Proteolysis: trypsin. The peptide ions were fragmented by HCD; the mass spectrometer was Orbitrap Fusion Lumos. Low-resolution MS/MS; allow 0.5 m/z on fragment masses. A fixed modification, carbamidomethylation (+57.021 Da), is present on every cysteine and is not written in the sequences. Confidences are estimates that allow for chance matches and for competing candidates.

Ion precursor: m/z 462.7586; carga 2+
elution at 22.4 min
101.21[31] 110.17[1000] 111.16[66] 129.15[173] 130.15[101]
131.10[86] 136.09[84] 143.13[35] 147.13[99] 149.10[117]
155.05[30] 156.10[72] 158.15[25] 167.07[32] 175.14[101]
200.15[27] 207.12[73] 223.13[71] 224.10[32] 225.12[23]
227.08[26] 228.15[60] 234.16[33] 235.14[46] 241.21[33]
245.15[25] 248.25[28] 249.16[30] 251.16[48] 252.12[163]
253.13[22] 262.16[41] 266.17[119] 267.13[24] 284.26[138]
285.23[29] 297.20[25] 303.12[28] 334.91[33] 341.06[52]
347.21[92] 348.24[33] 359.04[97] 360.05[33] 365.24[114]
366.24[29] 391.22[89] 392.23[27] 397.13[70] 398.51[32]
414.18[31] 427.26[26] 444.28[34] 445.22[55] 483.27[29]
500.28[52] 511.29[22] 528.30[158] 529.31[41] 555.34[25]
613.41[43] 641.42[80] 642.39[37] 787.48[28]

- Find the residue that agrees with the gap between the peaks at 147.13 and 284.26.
  With a residue mass of 137.06, histidine (H) matches the gap of 137.13.

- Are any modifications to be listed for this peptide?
  No, none to report.

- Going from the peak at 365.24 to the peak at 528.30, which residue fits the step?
  Gap 163.06: tyrosine (Y), residue mass 163.06.

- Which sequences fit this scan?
  HNLYIHK - 0.99

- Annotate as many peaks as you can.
  147.13 (y1 +K), 284.26 (y2 +H), 787.48 (y6), 252.12 (b2 +HN), 365.24 (b3 +L), 528.30 (b4 +Y), 641.42 (b5 +I), 129.15 (y1-H2O), 266.17 (y2-H2O), 234.16 (b2-H2O), 235.14 (b2-NH3), 347.21 (b3-H2O), 511.29 (b4-NH3), 500.28 (a4), 613.41 (a5), 136.09 (immonium Y), 366.24 (b3 13C), 529.31 (b4 13C), 642.39 (b5 13C)

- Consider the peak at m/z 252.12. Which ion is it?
  The identity of the m/z 252.12 peak is b2: the first 2 residues (HN), charge 1+.

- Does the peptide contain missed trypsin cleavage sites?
  No.

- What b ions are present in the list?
  b2, b3, b4 and b5.

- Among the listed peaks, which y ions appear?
  y1, y2 and y6.